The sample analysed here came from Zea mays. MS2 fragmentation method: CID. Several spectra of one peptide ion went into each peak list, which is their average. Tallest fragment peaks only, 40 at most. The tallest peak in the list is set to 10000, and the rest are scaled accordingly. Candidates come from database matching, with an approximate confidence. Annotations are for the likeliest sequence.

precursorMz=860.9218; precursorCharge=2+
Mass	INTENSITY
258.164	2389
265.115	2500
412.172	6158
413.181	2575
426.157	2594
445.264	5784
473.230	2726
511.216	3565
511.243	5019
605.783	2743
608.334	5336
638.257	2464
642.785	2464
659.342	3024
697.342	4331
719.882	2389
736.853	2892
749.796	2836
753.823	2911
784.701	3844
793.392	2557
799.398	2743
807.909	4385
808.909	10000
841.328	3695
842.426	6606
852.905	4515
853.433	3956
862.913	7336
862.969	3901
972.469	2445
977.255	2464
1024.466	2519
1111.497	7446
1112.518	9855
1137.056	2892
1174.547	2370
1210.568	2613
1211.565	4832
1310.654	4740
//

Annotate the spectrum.
y4 445.264 | y5 608.334 | y8 1024.466 | y9 1111.497 | y10 1210.568 | y10 2+ 605.783 | y12 2+ 736.853 | b3 412.172 | b4 511.243 | b6 697.342 | b3 isotope 413.181 | y9 isotope 1112.518

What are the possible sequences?
FTYVVSC[+57.0215]QQYGIQK (near certain)

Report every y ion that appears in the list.
y4, y5, y8, y9, y10 and y12.

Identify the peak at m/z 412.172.
The peak at m/z 412.172 comes from b3, that is, the first 3 residues (FTY), charge 1+.